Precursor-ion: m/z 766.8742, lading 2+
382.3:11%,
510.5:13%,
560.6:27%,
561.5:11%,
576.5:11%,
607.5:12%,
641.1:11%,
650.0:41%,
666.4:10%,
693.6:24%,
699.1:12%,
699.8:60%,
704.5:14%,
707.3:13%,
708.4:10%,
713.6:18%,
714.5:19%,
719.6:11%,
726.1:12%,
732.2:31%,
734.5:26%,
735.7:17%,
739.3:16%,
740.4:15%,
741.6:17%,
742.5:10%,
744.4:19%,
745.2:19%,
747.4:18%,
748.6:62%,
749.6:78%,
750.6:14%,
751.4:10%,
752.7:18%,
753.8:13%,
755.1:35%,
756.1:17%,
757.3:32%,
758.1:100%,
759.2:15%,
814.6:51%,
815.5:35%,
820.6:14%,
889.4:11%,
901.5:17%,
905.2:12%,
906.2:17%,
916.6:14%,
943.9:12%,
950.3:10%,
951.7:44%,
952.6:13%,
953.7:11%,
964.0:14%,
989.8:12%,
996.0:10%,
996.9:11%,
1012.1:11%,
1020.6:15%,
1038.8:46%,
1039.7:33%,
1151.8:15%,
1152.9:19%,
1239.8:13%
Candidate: SFFLSHTSSSASFK
P(correct): 99%
Alternative assignments: none
PTMs: none
Chemical formula: C70H101N17O22
Calculated monoisotopic mass: 1531.7307 Da
Precursor error: +2.0 ppm
Explained intensity: 32%
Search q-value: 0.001
Precursor neutral mass: 1531.734 Da
Stretches of unproven order: S1-F2, S8-A11, F13-K14
Ion assignments: b3+ (382.3) | y11++ (576.5) | y12++ (650.0) | y7+ (713.6) | b6+ (719.6) | p-H2O++ (758.1) | y8+ (814.6) | b7+ (820.6) | y9+ (951.7) | y9+ isotope (952.6) | y10+ (1038.8) | y10+ isotope (1039.7) | y11+ (1151.8) | b11+ (1152.9) | b12+ (1239.8)

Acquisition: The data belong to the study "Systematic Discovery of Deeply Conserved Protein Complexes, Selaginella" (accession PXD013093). Organism: Selaginella moellendorffii. Experimental condition: run type: fraction series; material: green tissue; extract: native protein extract, size exclusion chromatography; fraction: SEC fraction 30. The proteins underwent trypsin digestion. Mass spectrometer used: Orbitrap Fusion Lumos. Fragment tolerance: 0.5 m/z.